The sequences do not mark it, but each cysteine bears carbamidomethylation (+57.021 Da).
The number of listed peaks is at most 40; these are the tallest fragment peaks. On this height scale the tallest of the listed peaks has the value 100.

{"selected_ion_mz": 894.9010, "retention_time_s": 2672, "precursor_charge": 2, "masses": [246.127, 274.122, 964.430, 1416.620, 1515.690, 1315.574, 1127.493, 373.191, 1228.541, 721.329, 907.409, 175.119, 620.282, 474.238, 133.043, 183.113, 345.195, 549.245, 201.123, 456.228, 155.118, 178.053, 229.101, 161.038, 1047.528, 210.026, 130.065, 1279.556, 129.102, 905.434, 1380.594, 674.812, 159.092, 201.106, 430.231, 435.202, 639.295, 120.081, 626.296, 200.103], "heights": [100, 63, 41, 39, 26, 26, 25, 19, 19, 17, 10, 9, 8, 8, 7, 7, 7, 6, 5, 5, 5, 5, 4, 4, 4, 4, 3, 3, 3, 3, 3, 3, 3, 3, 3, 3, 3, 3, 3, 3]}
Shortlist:
1) CIVTSTYGWTANMER	0.90
Modifications: only the fixed ones; Elemental formula: C76H117N21O25S2; Error: -5.4 ppm; Intensity explained: 88%; Measured neutral mass: 1787.787 Da; Peptide ends: one end was not made by the enzyme; Order not shown by the fragments: C1-I2, M13-E14
Peak assignments:
y1: 175.119
y3: 435.202
y4: 549.245
y5: 620.282
y6: 721.329
y7: 907.409
y8: 964.430
y9: 1127.493
y10: 1228.541
y11: 1315.574
y12: 1416.620
y13: 1515.690
b2: 274.122
b3: 373.191
b4: 474.238
b4-18: 456.228
a1: 133.043
a2: 246.127
a3: 345.195
int VT-18: 183.113
int VT: 201.123
immonium W: 159.092

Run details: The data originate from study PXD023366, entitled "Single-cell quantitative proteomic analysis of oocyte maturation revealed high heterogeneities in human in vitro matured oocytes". Species: Homo sapiens. Sample details: material: oocyte (single cell); time: germinal vesicle stage; treatment: none (immature). For digestion, trypsin was used. Spectra were acquired by HCD fragmentation; the instrument was Q Exactive HF.